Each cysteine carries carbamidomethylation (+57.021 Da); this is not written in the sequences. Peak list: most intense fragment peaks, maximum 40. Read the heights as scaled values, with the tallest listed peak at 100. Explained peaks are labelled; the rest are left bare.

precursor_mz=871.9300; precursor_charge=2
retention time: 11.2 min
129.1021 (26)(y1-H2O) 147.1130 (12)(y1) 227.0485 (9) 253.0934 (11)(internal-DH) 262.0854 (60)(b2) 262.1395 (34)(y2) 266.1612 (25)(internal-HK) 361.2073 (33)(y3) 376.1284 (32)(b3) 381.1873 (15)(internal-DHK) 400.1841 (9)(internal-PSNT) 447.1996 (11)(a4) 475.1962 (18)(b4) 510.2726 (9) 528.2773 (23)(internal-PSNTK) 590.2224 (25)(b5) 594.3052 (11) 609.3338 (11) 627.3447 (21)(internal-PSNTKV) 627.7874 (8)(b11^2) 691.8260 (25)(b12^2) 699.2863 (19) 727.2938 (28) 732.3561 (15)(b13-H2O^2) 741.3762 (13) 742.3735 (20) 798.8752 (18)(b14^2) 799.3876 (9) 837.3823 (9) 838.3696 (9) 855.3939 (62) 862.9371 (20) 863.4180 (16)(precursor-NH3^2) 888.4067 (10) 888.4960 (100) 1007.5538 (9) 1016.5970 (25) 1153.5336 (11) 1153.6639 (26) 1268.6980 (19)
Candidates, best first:
#1 TCNVDHKPSNTKVDK (very strong)
Explained intensity: 50%; Backbone bonds with an ion: 8 of 14; Residues whose order the peaks leave open: T1-C2, H6-T11

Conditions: In terms of species, the sample is from Homo sapiens. Experimental condition: clinical group: histologically normal; time: fetal; material: gut; extract: basic reversed-phase peptide fractionation; method: basic reversed-phase fractionation, LTQ Orbitrap Elite; fraction: 05. The technique used to fragment the peptides was HCD.